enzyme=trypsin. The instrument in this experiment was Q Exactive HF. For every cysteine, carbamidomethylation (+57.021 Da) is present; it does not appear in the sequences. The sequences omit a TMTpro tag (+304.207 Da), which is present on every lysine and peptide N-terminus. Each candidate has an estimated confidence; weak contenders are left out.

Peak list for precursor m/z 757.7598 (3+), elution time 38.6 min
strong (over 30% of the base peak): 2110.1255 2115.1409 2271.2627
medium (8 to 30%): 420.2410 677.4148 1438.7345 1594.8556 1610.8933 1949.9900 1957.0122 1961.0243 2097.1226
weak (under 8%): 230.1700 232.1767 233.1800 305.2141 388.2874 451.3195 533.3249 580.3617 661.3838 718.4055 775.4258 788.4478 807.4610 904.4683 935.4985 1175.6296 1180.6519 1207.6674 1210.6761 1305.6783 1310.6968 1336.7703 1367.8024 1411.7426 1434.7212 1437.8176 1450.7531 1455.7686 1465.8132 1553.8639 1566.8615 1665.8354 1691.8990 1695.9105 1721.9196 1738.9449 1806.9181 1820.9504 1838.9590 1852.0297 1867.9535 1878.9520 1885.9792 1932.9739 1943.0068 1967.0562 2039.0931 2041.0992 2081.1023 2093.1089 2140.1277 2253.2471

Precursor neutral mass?
2270.258 Da, from (m/z − 1.00728) × 3.

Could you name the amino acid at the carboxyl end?
K, lysine.

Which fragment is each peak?
y1 +K: 451.3195
y2 +E: 580.3617
y3 +P: 677.4148
y5 +EE: 935.4985
y6 +K: 1367.8024
y8 +GE: 1553.8639
y9 +G: 1610.8933
y10 +Q: 1738.9449
y11 +L: 1852.0297
b1 +D: 420.2410
b2 +L: 533.3249
b3 +Q: 661.3838
b4 +G: 718.4055
b5 +G: 775.4258
b6 +E: 904.4683
b7 +K: 1336.7703
b8 +E: 1465.8132
b9 +E: 1594.8556
b10 +P: 1691.8990
b11 +E: 1820.9504
y4-18: 788.4478
y10-17: 1721.9196
a8: 1437.8176
a9: 1566.8615
precursor: 2271.2627
cleaved tag: 305.2141

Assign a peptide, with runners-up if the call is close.
DLQGGEKEEPEK
Conf.: 99%
Alternative assignments: none

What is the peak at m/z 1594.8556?
It is b9 at m/z 1594.8556: the first 9 residues (DLQGGEKEE), charge 1+.

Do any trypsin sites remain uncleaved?
n = 1; after K7.

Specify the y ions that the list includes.
y1, y2, y3, y5, y6, y8, y9, y10 and y11.

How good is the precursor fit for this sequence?
The mass error is 0.0 ppm, as the calculated m/z is 757.7598.